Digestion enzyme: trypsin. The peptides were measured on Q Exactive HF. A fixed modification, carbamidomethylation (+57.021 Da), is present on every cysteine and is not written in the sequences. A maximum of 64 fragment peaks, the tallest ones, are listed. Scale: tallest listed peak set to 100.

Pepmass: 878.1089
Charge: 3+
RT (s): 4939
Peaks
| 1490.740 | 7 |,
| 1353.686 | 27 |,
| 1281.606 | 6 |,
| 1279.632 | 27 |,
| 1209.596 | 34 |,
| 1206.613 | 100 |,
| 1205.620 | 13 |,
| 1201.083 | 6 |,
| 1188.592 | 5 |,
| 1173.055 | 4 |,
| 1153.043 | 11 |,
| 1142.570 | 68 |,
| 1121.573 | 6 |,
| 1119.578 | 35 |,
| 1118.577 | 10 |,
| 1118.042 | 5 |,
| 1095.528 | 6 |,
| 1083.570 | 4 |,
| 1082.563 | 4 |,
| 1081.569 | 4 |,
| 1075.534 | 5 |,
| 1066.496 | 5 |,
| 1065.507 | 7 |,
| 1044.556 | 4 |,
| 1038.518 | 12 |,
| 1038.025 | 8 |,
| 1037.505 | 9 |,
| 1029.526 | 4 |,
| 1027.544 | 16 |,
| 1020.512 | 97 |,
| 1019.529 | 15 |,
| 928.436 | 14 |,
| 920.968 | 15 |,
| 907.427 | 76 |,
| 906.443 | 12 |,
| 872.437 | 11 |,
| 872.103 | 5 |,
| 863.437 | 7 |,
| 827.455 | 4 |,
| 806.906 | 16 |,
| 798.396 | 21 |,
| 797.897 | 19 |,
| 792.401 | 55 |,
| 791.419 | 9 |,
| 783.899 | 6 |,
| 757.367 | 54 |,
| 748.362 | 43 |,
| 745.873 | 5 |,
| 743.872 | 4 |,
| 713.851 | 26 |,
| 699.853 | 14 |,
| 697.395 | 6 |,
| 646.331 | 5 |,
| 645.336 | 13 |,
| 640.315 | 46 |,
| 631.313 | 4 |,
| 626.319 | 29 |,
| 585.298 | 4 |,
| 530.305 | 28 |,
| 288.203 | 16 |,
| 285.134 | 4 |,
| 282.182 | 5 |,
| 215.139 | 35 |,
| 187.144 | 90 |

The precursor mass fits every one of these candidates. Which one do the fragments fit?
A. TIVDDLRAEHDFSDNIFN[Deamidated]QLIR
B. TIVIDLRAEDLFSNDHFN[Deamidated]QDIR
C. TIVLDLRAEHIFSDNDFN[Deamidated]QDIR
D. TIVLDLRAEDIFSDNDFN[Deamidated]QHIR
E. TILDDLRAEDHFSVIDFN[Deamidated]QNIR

The answer is E, TILDDLRAEDHFSVIDFN[Deamidated]QNIR.

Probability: 0.85
Other possibilities: TILDDLRAEDHFSVIDFNQN[Deamidated]IR [0.10]
Peaks accounted for under the best match:
187.144 a2
215.139 b2
285.134 HF internal
288.203 y2
530.305 y4
631.313 b11-H2O++
640.315 b11++
645.336 y5
713.851 b12++
745.873 y12++
748.362 b13-H2O++
757.367 b13++
792.401 y6
797.897 b14-H2O++
798.396 b14-NH3++
806.906 b14++
827.455 b7
863.437 b15++
872.103 precursor-H2O+++
872.437 precursor-NH3+++
907.427 y7
920.968 b16++
1020.512 y8
1027.544 b9
1038.025 y17++
1038.518 y17++ 13C
1095.528 y18++
1119.578 y9
1142.570 b10
1153.043 y19++
1173.055 b20++
1188.592 y10-H2O
1201.083 y20-NH3++
1206.613 y10
1209.596 y20++
1279.632 b11
1353.686 y11
1490.740 y12